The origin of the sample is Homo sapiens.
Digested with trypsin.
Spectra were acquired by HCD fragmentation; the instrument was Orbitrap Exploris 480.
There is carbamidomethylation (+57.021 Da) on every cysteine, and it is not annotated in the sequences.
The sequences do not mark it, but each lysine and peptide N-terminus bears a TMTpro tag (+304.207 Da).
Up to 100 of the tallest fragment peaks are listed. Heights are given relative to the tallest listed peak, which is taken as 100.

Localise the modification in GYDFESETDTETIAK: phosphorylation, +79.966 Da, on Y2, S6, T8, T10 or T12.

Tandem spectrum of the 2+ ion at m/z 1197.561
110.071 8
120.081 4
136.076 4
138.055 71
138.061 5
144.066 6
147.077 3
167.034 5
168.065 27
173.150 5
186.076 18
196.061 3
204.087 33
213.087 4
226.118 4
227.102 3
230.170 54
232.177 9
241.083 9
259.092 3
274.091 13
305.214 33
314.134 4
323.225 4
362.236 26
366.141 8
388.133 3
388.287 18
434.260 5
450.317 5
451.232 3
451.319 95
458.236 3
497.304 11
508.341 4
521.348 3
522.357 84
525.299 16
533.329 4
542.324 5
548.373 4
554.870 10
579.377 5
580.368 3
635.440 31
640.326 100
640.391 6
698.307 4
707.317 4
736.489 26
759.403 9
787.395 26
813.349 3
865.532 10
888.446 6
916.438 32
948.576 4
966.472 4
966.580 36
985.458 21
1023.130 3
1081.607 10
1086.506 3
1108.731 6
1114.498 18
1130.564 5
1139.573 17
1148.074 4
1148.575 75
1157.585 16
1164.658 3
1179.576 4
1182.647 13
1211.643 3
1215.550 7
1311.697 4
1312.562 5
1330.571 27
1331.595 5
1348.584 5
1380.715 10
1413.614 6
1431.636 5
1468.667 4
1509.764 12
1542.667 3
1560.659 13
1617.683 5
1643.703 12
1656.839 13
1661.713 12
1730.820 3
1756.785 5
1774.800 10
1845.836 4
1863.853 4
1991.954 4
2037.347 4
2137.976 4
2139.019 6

The site is S6, that is, GYDFES(ph)ETDTETIAK. For y8 at 1182.647 and y9 at 1311.697, S6 gives a match and placement on T8 gives none. The evidence from b3 at 640.326, b4 at 787.395 and b5 at 916.438 fits S6 and not Y2. Supporting ion data: y6 at 966.580, y7 at 1081.607 and y8 at 1182.647. Fit: S6, not T10.

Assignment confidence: 99%
Annotation: 451.319 -> y1 | 522.357 -> y2 | 635.440 -> y3 | 736.489 -> y4 | 865.532 -> y5 | 966.580 -> y6 | 1081.607 -> y7 | 1182.647 -> y8 | 1311.697 -> y9 | 362.236 -> b1 | 525.299 -> b2 | 640.326 -> b3 | 787.395 -> b4 | 916.438 -> b5 | 948.576 -> y6-H2O | 1380.715 -> y10-H3PO4 | 1509.764 -> y11-H3PO4 | 1656.839 -> y12-H3PO4 | 985.458 -> b6-H3PO4 | 1114.498 -> b7-H3PO4 | 1215.550 -> b8-H3PO4 | 1330.571 -> b9-H3PO4 | 1431.636 -> b10-H3PO4 | 1560.659 -> b11-H3PO4 | 1661.713 -> b12-H3PO4 | 1774.800 -> b13-H3PO4 | 1845.836 -> b14-H3PO4 | 497.304 -> a2 | 759.403 -> a4 | 888.446 -> a5 | 1148.575 -> precursor-H3PO4++ | 120.081 -> immonium F | 136.076 -> immonium Y | 305.214 -> intact tag